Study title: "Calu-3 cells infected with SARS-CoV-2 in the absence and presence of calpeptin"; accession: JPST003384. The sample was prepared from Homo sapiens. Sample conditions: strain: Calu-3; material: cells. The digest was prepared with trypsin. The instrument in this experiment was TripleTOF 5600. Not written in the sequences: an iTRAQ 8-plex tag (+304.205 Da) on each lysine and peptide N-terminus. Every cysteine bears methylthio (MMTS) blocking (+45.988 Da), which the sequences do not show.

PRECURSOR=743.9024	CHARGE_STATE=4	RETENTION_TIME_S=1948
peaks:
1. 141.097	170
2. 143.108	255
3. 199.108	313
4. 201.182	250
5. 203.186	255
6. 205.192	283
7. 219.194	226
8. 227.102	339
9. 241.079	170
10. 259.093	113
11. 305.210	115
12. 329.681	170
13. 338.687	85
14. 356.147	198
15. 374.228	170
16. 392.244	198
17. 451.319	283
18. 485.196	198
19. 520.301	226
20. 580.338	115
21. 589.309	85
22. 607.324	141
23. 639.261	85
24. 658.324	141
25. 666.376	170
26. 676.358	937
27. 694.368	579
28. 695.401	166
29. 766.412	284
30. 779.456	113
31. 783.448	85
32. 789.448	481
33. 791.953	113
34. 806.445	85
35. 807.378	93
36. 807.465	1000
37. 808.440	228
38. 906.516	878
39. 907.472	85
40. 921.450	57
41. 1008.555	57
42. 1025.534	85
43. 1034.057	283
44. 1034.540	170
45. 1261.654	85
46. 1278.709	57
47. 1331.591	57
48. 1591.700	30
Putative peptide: SQSSIVPEEEQAANKGEEK
ID confidence: firm, 99%
PTMs: only the fixed ones; Elemental formula: C105[13C]21H210N33[15N]3O45; Theoretical neutral mass: 2971.5866 Da; Precursor error: -2.1 ppm; Backbone bonds with an ion: 10 of 18; Protein match: SWI/SNF-related matrix-associated actin-dependent regulator of chromatin subfamily E member 1 (SMARCE1, Q969G3); Protein positions: 314-332; Protein's organism: Homo sapiens; Observed mass: 2971.580 Da; Residues whose order the peaks leave open: P7-E9, Q11-K15, G16-E18
Peaks accounted for: 199.108 [internal PE-CO] | 227.102 [internal PE] | 241.079 [internal EE-H2O] | 259.093 [internal EE] | 305.210 [whole tag] | 356.147 [internal PEE] | 392.244 [b1] | 451.319 [y1] | 520.301 [b2] | 607.324 [b3] | 676.358 [b4-H2O] | 694.368 [b4] | 766.412 [y4] | 779.456 [a5] | 783.448 [y9-NH3^2] | 789.448 [b5-H2O] | 791.953 [y9^2] | 807.465 [b5] | 906.516 [b6] | 1025.534 [y13-NH3^2] | 1034.057 [y13^2] | 1261.654 [b9]